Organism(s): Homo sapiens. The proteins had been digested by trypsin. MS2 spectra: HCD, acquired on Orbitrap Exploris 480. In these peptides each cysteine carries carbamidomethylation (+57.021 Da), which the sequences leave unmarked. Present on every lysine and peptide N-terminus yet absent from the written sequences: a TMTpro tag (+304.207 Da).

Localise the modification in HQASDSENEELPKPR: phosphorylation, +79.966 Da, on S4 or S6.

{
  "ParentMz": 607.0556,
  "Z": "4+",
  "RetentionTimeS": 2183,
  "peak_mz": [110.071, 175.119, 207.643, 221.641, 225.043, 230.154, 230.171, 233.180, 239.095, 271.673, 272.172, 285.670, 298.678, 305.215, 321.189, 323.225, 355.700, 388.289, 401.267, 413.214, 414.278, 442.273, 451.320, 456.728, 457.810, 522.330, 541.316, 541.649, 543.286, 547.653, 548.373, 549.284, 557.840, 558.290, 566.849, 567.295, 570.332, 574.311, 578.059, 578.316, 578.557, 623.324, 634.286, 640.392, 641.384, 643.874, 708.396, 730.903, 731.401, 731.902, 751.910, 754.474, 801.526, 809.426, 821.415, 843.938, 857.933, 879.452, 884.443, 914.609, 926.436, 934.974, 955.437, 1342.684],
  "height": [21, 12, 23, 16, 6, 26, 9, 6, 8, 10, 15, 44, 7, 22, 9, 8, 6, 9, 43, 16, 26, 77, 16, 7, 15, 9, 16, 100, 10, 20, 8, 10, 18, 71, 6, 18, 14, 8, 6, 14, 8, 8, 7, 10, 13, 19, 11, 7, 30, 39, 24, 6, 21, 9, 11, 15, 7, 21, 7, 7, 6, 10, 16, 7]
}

Take y10^2+ at 751.910 and y11^2+ at 809.426: this evidence fits S4 and not S6. So it is S4: HQAS[Phospho]DSENEELPKPR.

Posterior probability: 99%
Fragment assignments: 442.273 is b1, 285.670 is b2^2+, 401.267 is y4^2+, 414.278 is a1, 751.910 is y10^2+, 305.215 is cleaved tag, 110.071 is H immonium, 801.526 is y4, 879.452 is y13-H3PO4^2+, 643.874 is y8^2+, 221.641 is b1^2+, 413.214 is b5-H3PO4^2+, 457.810 is y5^2+, 272.172 is y2, 843.938 is y12-H3PO4^2+, 570.332 is b2, 175.119 is y1, 708.396 is y9^2+, 522.330 is y6^2+, 321.189 is b3^2+, 809.426 is y11^2+, 456.728 is b6-H3PO4^2+, 914.609 is y5, 355.700 is b4-H3PO4^2+